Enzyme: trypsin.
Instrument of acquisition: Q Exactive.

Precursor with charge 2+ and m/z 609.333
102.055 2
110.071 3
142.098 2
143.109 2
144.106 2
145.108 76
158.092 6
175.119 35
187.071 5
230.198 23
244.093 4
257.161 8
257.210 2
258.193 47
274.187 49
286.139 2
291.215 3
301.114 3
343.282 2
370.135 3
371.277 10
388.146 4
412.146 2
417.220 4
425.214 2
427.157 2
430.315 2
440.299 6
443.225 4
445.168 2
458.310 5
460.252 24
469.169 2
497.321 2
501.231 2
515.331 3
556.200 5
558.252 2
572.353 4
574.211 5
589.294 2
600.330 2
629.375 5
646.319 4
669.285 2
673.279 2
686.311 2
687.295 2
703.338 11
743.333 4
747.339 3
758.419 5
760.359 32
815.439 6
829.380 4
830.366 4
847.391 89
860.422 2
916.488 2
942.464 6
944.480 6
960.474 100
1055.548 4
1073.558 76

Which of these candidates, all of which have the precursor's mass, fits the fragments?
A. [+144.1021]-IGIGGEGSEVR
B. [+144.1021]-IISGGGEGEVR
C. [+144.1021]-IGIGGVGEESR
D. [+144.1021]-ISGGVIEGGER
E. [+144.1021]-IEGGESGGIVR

Chosen: B ([+144.1021]-IISGGGEGEVR). Matched fragment ions of the b and y series: 6 for A, 18 for B, 3 for C, 3 for D and 5 for E.

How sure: near certain
What each peak is:
| m/z | ion |
|---|---|
| 102.055 | Imm-E |
| 145.108 | intact tag |
| 158.092 | y1-17 |
| 175.119 | y1 |
| 187.071 | GE internal |
| 230.198 | a1 |
| 244.093 | GGE internal |
| 257.161 | y2-17 |
| 258.193 | b1 |
| 274.187 | y2 |
| 286.139 | GEV internal |
| 301.114 | GGGE internal |
| 343.282 | a2 |
| 371.277 | b2 |
| 430.315 | a3 |
| 440.299 | b3-18 |
| 443.225 | y4-17 |
| 458.310 | b3 |
| 460.252 | y4 |
| 497.321 | b4-18 |
| 515.331 | b4 |
| 572.353 | b5 |
| 589.294 | y5 |
| 600.330 | parent-18^2 |
| 629.375 | b6 |
| 646.319 | y6 |
| 686.311 | y7-17 |
| 703.338 | y7 |
| 743.333 | y8-17 |
| 758.419 | b7 |
| 760.359 | y8 |
| 815.439 | b8 |
| 829.380 | y9-18 |
| 830.366 | y9-17 |
| 847.391 | y9 |
| 916.488 | a9 |
| 942.464 | y10-18 |
| 944.480 | b9 |
| 960.474 | y10 |